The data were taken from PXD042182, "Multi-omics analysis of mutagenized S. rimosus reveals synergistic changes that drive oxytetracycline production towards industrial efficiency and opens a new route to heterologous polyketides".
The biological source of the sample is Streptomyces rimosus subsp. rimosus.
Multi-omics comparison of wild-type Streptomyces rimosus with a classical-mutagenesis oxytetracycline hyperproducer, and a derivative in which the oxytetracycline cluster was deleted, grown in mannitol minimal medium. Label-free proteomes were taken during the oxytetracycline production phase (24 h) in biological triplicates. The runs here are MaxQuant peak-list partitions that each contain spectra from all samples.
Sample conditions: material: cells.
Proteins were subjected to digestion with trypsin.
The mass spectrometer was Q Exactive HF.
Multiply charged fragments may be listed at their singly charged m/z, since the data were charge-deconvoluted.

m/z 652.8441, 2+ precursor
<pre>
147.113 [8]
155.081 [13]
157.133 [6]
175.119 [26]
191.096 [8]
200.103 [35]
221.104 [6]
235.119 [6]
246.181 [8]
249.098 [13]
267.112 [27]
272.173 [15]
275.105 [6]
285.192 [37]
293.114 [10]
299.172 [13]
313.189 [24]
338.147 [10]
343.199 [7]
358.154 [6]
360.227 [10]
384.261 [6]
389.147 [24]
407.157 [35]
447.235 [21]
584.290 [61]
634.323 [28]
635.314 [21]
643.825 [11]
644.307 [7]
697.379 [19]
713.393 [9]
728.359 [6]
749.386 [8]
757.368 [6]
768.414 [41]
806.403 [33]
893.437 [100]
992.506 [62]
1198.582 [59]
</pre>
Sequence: AGAIVSGSSGTAQAK - 90%
Mods: none | Monoisotopic mass: 1303.6732 Da | Cleavages seen: 6 of 14 | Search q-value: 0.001 | Source protein: Succinate--CoA ligase [ADP-forming] subunit alpha (sucD, A0ABY3Z0H9) | Residues: 252-266 | Species: Streptomyces rimosus | Residues whose order the peaks leave open: A1-A3, S8-A14
Fragment ions: 147.113 [y1]; 200.103 [b3]; 285.192 [a4]; 313.189 [b4]; 749.386 [y8]; 806.403 [y9]; 893.437 [y10]; 992.506 [y11]